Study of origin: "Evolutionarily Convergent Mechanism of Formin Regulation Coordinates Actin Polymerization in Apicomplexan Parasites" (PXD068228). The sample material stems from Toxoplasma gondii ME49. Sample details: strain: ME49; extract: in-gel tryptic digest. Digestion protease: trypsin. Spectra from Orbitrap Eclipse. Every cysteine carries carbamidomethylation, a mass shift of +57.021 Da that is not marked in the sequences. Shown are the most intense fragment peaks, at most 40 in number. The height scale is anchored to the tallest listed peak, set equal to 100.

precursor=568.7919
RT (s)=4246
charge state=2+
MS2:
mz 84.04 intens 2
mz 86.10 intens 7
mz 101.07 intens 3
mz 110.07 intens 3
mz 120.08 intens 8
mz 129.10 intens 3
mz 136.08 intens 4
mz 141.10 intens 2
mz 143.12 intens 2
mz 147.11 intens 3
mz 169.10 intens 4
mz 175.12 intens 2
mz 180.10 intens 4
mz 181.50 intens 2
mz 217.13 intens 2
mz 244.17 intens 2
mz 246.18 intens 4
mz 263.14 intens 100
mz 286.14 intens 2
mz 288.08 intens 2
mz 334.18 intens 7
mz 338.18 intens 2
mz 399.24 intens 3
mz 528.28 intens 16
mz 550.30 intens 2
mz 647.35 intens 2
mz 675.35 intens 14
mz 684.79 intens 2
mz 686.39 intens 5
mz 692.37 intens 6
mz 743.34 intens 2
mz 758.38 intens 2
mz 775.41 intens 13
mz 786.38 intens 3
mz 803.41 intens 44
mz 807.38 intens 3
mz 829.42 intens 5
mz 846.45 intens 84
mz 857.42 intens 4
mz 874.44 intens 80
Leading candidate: RIEEFQAPF
Confidence in the match: 99%
PTMs: none; Molecular formula: C53H77N13O15; Theoretical neutral mass: 1135.5662 Da; Protein: Transketolase (TGME49_318310, S8F9G6); Order not shown by the fragments: R1-E3, P8-F9
Peak identities: 84.04 [imm(E-H2O)]; 86.10 [imm(L/I)]; 101.07 [imm(Q)]; 120.08 [imm(F)]; 141.10 [internal AP-CO]; 169.10 [internal AP]; 263.14 [y2]; 334.18 [y3]; 338.18 [b5++]; 399.24 [b3]; 528.28 [b4]; 647.35 [a5]; 675.35 [b5]; 775.41 [a6]; 786.38 [b6-NH3]; 803.41 [b6]; 846.45 [a7]; 857.42 [b7-NH3]; 874.44 [b7]